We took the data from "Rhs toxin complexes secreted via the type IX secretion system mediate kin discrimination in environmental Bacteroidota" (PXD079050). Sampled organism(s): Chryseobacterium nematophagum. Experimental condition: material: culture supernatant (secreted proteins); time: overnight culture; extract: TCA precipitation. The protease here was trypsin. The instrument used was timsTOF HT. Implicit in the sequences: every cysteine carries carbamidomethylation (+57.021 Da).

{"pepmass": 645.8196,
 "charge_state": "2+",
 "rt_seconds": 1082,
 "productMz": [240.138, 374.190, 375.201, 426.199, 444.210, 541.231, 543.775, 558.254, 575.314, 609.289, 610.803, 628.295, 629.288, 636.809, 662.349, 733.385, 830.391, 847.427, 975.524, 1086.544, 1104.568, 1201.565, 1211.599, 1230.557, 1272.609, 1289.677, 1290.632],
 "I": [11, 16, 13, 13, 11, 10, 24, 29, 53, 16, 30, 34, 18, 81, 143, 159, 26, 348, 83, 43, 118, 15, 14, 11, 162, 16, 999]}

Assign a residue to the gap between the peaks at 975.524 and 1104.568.
The peaks are 129.044 apart, matching glutamate (E) with residue mass 129.043.

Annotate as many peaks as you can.
375.201: y(3) +AER | 575.314: y(5) +SI | 662.349: y(6) +S | 733.385: y(7) +A | 847.427: y(8) +N | 975.524: y(9) +K | 1104.568: y(10) +E | 444.210: b(4) | 558.254: b(5) +N | 629.288: b(6) +A | 426.199: b(4)-H2O | 541.231: b(5)-NH3 | 636.809: p-H2O++ | 1290.632: p

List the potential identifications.
ADEKNASSIAER 99%